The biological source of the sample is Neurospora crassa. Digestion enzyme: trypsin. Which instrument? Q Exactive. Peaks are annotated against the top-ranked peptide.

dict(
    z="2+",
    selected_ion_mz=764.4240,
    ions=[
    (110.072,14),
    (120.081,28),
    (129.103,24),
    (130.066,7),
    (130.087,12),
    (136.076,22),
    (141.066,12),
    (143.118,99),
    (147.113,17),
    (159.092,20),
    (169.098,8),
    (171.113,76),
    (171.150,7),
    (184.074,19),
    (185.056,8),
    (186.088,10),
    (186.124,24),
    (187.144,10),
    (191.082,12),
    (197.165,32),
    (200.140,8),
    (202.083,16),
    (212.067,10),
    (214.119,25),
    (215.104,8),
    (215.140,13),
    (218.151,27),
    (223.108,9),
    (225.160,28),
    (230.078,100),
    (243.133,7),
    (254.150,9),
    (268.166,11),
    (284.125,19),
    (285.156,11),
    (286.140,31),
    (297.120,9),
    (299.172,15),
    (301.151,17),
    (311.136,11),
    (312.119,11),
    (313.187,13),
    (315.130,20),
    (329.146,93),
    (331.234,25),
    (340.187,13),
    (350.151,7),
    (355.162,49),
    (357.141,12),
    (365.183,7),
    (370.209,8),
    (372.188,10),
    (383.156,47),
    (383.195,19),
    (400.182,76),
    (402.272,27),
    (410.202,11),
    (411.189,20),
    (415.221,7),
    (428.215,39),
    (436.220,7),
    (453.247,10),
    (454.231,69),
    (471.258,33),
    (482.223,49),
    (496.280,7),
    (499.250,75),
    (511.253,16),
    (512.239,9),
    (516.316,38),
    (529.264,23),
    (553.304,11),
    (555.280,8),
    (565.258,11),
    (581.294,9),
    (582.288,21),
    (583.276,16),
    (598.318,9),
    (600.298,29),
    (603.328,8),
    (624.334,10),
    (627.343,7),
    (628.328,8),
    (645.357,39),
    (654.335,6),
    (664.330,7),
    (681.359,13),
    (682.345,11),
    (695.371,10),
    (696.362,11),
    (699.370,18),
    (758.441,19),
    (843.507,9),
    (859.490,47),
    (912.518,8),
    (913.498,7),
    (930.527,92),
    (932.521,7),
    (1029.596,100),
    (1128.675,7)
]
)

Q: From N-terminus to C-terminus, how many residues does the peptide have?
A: Length: 15 residues.

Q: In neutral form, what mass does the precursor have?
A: 1526.833 Da. Working: subtract the proton mass 1.00728 from the m/z, then multiply by 2.

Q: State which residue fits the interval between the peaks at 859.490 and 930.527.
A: With a residue mass of 71.037, alanine (A) matches the gap of 71.037.

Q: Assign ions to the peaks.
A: [(147.113, "y1"), (218.151, "y2"), (331.234, "y3"), (402.272, "y4"), (516.316, "y5"), (645.357, "y6"), (758.441, "y7"), (859.490, "y8"), (930.527, "y9"), (1029.596, "y10"), (171.113, "b2"), (286.140, "b3"), (400.182, "b4"), (499.250, "b5"), (598.318, "b6"), (129.103, "y1-H2O"), (130.087, "y1-NH3"), (200.140, "y2-H2O"), (627.343, "y6-H2O"), (628.328, "y6-NH3"), (912.518, "y9-H2O"), (913.498, "y9-NH3"), (383.156, "b4-NH3"), (482.223, "b5-NH3"), (581.294, "b6-NH3"), (143.118, "a2"), (372.188, "a4"), (471.258, "a5"), (186.088, "internal-NA"), (186.124, "internal-NV-CO"), (187.144, "internal-TI-CO"), (202.083, "internal-DN-CO"), (214.119, "internal-NV"), (215.104, "internal-VD"), (215.140, "internal-TI"), (230.078, "internal-DN"), (243.133, "internal-IE"), (297.120, "internal-ENA-H2O"), (299.172, "internal-NAL"), (313.187, "internal-NVV"), (315.130, "internal-ENA"), (329.146, "internal-VDN"), (370.209, "internal-NALA"), (415.221, "internal-ATIE"), (428.215, "internal-VDNV")]

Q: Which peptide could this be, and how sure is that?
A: AVDNVVATIENALAK, secure, 99%

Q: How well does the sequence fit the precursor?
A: Compared with the calculated m/z (764.4225), the error amounts to +2.0 ppm.